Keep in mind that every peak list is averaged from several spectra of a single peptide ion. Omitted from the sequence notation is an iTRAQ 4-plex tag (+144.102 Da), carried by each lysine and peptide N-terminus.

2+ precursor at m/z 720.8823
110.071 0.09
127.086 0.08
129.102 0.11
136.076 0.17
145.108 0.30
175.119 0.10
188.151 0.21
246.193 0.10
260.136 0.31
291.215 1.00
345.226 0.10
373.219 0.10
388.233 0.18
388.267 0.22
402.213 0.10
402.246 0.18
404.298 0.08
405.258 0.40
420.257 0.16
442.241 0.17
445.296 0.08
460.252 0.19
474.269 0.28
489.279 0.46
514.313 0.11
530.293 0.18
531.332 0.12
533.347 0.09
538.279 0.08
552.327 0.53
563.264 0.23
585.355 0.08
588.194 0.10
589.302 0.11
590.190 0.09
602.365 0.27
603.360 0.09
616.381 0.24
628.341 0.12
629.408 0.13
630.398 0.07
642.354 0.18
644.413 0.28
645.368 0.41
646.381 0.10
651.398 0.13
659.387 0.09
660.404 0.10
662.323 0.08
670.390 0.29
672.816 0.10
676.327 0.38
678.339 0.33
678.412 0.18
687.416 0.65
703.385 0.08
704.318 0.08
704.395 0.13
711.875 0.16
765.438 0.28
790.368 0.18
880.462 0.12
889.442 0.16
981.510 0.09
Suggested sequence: DISTDNVFNK, probability 99%
Mods: only the fixed ones
Formula: C57[13C]6H101N15[15N]2O21
Monoisotopic mass: 1439.7500 Da
Bonds covered: 9 of 9
What each peak is: 291.215 [y1] | 552.327 [y3] | 405.258 [y2] | 676.327 [b5] | 260.136 [b1] | 145.108 [cleaved tag] | 765.438 [y5] | 460.252 [b3] | 388.233 [y2-NH3] | 790.368 [b6] | 442.241 [b3-H2O] | 711.875 [prec-H2O 2+] | 889.442 [b7] | 651.398 [y4] | 880.462 [y6] | 373.219 [b2] | 345.226 [a2] | 981.510 [y7]

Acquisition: The analysed material came from Plasmodium falciparum. Note that fragmentation was by HCD.